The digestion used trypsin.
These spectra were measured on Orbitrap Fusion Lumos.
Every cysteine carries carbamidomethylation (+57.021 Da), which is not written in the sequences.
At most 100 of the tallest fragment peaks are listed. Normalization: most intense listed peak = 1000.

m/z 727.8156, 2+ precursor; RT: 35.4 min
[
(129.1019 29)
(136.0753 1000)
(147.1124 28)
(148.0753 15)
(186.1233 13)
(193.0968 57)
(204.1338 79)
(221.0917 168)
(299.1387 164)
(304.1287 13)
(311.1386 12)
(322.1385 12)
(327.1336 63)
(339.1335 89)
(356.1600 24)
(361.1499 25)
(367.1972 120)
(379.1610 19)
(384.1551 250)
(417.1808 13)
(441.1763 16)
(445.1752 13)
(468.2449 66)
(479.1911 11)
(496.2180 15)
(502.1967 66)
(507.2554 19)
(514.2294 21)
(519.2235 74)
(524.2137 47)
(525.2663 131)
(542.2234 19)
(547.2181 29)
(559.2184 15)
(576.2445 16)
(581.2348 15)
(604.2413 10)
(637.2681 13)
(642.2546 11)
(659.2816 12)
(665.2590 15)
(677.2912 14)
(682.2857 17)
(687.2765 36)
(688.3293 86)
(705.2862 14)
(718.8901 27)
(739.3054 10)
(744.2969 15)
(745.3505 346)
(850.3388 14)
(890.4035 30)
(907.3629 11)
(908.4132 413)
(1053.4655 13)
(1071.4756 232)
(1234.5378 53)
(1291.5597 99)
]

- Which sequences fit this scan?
  YGYYYGYGTYGK (prob. 0.99)

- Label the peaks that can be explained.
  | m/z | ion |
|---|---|
| 147.1124 | y1 |
| 204.1338 | y2 |
| 367.1972 | y3 |
| 468.2449 | y4 |
| 525.2663 | y5 |
| 688.3293 | y6 |
| 745.3505 | y7 |
| 908.4132 | y8 |
| 1071.4756 | y9 |
| 1234.5378 | y10 |
| 1291.5597 | y11 |
| 221.0917 | b2 |
| 384.1551 | b3 |
| 547.2181 | b4 |
| 129.1019 | y1-H2O |
| 186.1233 | y2-H2O |
| 507.2554 | y5-H2O |
| 890.4035 | y8-H2O |
| 1053.4655 | y9-H2O |
| 193.0968 | a2 |
| 356.1600 | a3 |
| 519.2235 | a4 |
| 299.1387 | internal YY-CO |
| 304.1287 | internal YGT-H2O |
| 322.1385 | internal YGT |
| 327.1336 | internal YY |
| 379.1610 | internal GYGT |
| 441.1763 | internal YGYG |
| 136.0753 | imm(Y) |

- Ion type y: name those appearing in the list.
  y1, y2, y3, y4, y5, y6, y7, y8, y9, y10 and y11.

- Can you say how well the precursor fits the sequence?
  The calculated m/z comes out at 727.8168, for an error of -1.6 ppm.

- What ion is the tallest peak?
  At m/z 136.0753 the ion is imm(Y), which denotes the immonium ion of tyrosine.

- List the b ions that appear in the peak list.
  b2, b3 and b4.